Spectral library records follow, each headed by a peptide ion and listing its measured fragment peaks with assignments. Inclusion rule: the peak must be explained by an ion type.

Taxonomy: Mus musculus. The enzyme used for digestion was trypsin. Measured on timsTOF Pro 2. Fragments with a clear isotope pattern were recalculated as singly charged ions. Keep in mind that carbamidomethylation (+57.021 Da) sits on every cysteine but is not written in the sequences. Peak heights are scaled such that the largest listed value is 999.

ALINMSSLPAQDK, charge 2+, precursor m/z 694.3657
298.210 : 129 = b3
412.254 : 155 = b4
671.371 : 243 = y6
717.357 : 51 = b7
758.402 : 515 = y7
812.427 : 141 = b8-H2O
830.445 : 89 = b8
845.436 : 999 = y8
976.475 : 312 = y9
1090.516 : 600 = y10
1185.579 : 61 = y11-H2O
1203.598 : 517 = y11
1316.683 : 62 = y12
How sure: very strong, 99%